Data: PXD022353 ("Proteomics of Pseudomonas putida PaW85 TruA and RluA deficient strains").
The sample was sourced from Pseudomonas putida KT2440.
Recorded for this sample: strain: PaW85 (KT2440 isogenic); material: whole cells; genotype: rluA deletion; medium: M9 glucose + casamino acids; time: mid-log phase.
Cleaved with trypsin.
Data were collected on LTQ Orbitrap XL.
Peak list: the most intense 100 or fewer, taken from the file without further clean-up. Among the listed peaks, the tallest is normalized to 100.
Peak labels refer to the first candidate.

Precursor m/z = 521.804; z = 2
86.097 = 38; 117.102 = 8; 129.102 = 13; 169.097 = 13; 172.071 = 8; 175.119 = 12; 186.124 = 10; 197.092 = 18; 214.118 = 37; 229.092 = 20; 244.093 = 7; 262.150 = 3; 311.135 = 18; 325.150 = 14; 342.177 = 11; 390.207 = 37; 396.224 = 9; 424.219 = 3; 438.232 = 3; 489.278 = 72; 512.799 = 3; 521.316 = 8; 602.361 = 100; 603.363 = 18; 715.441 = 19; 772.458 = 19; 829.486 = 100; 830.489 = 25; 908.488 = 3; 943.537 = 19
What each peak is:
86.097	imm L/I
172.071	internal-NG
175.119	y1
186.124	a2
197.092	b2-NH3
214.118	b2
229.092	internal-NGG
262.150	y2
311.135	b4-NH3
342.177	internal-NGGL
390.207	y3
424.219	b5-NH3
489.278	y4
512.799	precursor-H2O++
602.361	y5
603.363	y5 isotope
715.441	y6
772.458	y7
829.486	y8
830.489	y8 isotope
943.537	y9
Peptide call: VNGGLLVQSR
Assignment confidence: almost certain
Could also be: none
Modifications: none | Elemental formula: C44H79N15O14 | Monoisotopic mass: 1041.5931 Da | Matched intensity: 88% | Cleavages seen: 9 of 9 | Source protein: Bifunctional purine biosynthesis protein PurH (purH, Q88DK3)